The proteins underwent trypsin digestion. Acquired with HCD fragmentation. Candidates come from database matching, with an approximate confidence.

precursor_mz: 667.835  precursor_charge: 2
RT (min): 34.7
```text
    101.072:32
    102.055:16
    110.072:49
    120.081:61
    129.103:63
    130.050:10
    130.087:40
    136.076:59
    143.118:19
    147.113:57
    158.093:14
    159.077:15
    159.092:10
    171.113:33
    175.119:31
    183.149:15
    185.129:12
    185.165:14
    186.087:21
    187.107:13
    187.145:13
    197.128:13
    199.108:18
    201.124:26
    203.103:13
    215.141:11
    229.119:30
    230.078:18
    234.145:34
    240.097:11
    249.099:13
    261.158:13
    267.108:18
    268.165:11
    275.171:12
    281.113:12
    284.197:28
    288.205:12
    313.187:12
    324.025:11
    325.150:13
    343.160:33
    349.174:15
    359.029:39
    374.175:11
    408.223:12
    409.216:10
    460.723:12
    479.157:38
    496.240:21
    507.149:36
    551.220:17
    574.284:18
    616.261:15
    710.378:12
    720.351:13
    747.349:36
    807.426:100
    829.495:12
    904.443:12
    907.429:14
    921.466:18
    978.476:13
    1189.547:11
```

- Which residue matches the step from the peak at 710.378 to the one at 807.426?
  With a residue mass of 97.053, proline (P) matches the gap of 97.048.

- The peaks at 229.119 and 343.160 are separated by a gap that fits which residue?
  Taking the difference yields 114.041, in agreement with asparagine (N), residue mass 114.043.

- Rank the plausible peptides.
  * LDNANPTLFDSK [0.99]

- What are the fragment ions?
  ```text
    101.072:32 unassigned
    102.055:16 unassigned
    110.072:49 unassigned
    120.081:61 F immonium
    129.103:63 y1-H2O
    130.050:10 unassigned
    130.087:40 y1-NH3
    136.076:59 unassigned
    143.118:19 unassigned
    147.113:57 y1
    158.093:14 unassigned
    159.077:15 unassigned
    159.092:10 unassigned
    171.113:33 unassigned
    175.119:31 unassigned
    183.149:15 unassigned
    185.129:12 unassigned
    185.165:14 unassigned
    186.087:21 unassigned
    187.107:13 unassigned
    187.145:13 unassigned
    197.128:13 unassigned
    199.108:18 unassigned
    201.124:26 a2
    203.103:13 unassigned
    215.141:11 unassigned
    229.119:30 b2
    230.078:18 unassigned
    234.145:34 y2
    240.097:11 unassigned
    249.099:13 unassigned
    261.158:13 unassigned
    267.108:18 unassigned
    268.165:11 unassigned
    275.171:12 unassigned
    281.113:12 unassigned
    284.197:28 unassigned
    288.205:12 unassigned
    313.187:12 unassigned
    324.025:11 unassigned
    325.150:13 b3-H2O
    343.160:33 b3
    349.174:15 y3
    359.029:39 unassigned
    374.175:11 unassigned
    408.223:12 unassigned
    409.216:10 unassigned
    460.723:12 unassigned
    479.157:38 unassigned
    496.240:21 y4
    507.149:36 unassigned
    551.220:17 unassigned
    574.284:18 int PTLFD
    616.261:15 unassigned
    710.378:12 y6
    720.351:13 unassigned
    747.349:36 unassigned
    807.426:100 y7
    829.495:12 unassigned
    904.443:12 y8-NH3
    907.429:14 unassigned
    921.466:18 y8
    978.476:13 unassigned
    1189.547:11 unassigned
```

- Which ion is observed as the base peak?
  It is y7 at m/z 807.426: the last 7 residues (PTLFDSK), charge 1+.

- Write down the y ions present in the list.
  y1, y2, y3, y4, y6, y7 and y8.

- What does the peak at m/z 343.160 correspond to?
  The peak at m/z 343.160 is assigned to b3, which represents the first 3 residues (LDN), charge 1+.

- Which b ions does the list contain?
  b2 and b3.